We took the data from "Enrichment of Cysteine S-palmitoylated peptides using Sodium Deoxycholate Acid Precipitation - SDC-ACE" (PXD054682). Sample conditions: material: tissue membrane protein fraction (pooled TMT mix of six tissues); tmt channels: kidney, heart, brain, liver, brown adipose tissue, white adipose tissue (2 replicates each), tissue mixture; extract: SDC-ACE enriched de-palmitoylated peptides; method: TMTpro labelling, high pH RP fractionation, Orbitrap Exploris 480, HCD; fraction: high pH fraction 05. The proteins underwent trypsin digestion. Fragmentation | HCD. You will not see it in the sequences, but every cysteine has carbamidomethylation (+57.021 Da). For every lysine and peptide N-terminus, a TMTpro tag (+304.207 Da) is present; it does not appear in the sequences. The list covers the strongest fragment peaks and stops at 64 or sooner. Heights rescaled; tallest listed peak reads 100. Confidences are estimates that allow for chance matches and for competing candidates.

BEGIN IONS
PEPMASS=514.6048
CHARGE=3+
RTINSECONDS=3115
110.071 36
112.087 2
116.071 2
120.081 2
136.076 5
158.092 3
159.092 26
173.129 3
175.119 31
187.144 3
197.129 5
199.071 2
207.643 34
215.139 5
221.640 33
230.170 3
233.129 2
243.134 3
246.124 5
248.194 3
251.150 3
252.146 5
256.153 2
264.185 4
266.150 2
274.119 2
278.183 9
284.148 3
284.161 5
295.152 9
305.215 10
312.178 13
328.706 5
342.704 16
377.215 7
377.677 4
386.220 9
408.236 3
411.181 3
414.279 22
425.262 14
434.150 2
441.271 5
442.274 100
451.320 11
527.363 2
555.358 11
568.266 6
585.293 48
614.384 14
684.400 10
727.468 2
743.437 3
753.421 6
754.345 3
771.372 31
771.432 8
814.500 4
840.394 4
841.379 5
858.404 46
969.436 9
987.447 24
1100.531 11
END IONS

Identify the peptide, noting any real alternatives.
HLESWCIHR, 0.99

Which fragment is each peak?
175.12: y1
312.18: y2
425.26: y3
585.29: y4
771.37: y5
858.40: y6
987.45: y7
1100.53: y8
442.27: b1
221.64: b1(2+)
555.36: b2
278.18: b2(2+)
684.40: b3
342.70: b3(2+)
771.43: b4
386.22: b4(2+)
158.09: y1-NH3
295.15: y2-NH3
408.24: y3-NH3
568.27: y4-NH3
754.35: y5-NH3
377.68: y5-NH3(2+)
840.39: y6-H2O
841.38: y6-NH3
969.44: y7-H2O
753.42: b4-H2O
377.22: b4-H2O(2+)
414.28: a1
527.36: a2
743.44: a4
215.14: int(LE-CO)
243.13: int(LE)
246.12: int(SW-CO)
251.15: int(IH)
274.12: int(SW)
411.18: int(CIH)
434.15: int(SWC)
110.07: Imm-H
112.09: Imm-R-NH3
159.09: Imm-W
305.22: tag ion

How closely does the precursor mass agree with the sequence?
theoretical_mz=514.6037; error=+2.1 ppm.

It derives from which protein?
NADH dehydrogenase [ubiquinone] 1 beta subcomplex subunit 9 (Ndufb9, Q9CQJ8, Mus musculus), residues 26 to 34.